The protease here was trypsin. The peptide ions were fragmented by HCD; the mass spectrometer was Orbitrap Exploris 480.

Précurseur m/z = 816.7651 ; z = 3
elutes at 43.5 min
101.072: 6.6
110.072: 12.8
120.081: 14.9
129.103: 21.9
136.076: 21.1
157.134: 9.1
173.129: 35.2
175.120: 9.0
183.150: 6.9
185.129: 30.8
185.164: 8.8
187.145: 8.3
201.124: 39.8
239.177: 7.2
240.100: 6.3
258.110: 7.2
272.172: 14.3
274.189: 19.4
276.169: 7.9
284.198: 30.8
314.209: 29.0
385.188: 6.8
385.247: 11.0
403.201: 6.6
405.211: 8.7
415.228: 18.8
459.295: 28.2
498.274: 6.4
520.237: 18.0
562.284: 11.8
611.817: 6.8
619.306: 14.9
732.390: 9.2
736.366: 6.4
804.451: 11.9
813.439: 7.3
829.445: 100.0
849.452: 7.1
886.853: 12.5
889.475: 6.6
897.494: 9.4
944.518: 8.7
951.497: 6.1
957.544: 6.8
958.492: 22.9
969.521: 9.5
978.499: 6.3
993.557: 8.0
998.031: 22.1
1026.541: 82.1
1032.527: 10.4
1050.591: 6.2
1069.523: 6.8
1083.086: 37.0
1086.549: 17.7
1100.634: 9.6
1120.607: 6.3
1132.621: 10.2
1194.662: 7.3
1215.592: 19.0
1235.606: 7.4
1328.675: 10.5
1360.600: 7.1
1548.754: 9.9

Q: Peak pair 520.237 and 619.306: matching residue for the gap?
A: Subtraction gives 99.069, which matches the residue mass of valine (V) (99.068).

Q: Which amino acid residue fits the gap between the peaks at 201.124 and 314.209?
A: Delta = 113.085; match: leucine or isoleucine (L/I) (residue mass 113.084).

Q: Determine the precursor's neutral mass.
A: The m/z less the proton mass (1.00728), all multiplied by 3, is 2447.273 Da.

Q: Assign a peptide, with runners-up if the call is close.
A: TVLAPGFTIGYLEQEPLVDETR
Match confidence: almost certain

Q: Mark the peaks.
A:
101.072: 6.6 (immonium Q)
110.072: 12.8 (?)
120.081: 14.9 (immonium F)
129.103: 21.9 (?)
136.076: 21.1 (immonium Y)
157.134: 9.1 (int LA-CO)
173.129: 35.2 (a2+)
175.120: 9.0 (y1+)
183.150: 6.9 (?)
185.129: 30.8 (int LA)
185.164: 8.8 (?)
187.145: 8.3 (?)
201.124: 39.8 (b2+)
239.177: 7.2 (?)
240.100: 6.3 (int EQ-H2O)
258.110: 7.2 (int EQ)
272.172: 14.3 (?)
274.189: 19.4 (?)
276.169: 7.9 (y2+)
284.198: 30.8 (int VLA)
314.209: 29.0 (b3+)
385.188: 6.8 (?)
385.247: 11.0 (b4+)
403.201: 6.6 (int PGFT)
405.211: 8.7 (y3+)
415.228: 18.8 (y7++)
459.295: 28.2 (?)
498.274: 6.4 (?)
520.237: 18.0 (y4+)
562.284: 11.8 (?)
611.817: 6.8 (?)
619.306: 14.9 (y5+)
732.390: 9.2 (y6+)
736.366: 6.4 (?)
804.451: 11.9 (?)
813.439: 7.3 (?)
829.445: 100.0 (y7+)
849.452: 7.1 (?)
886.853: 12.5 (?)
889.475: 6.6 (?)
897.494: 9.4 (?)
944.518: 8.7 (?)
951.497: 6.1 (?)
957.544: 6.8 (b10+)
958.492: 22.9 (y8+)
969.521: 9.5 (?)
978.499: 6.3 (?)
993.557: 8.0 (?)
998.031: 22.1 (?)
1026.541: 82.1 (?)
1032.527: 10.4 (y18++)
1050.591: 6.2 (?)
1069.523: 6.8 (y9-NH3+)
1083.086: 37.0 (?)
1086.549: 17.7 (y9+)
1100.634: 9.6 (?)
1120.607: 6.3 (b11+)
1132.621: 10.2 (?)
1194.662: 7.3 (?)
1215.592: 19.0 (y10+)
1235.606: 7.4 (?)
1328.675: 10.5 (y11+)
1360.600: 7.1 (?)
1548.754: 9.9 (y13+)

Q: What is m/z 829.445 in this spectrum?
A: The annotation at m/z 829.445 is y7+, which stands for the last 7 residues (PLVDETR), charge 1+.

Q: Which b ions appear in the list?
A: b2, b3, b4, b10 and b11.

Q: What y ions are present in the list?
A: y1, y2, y3, y4, y5, y6, y7, y8, y9, y10, y11, y13 and y18.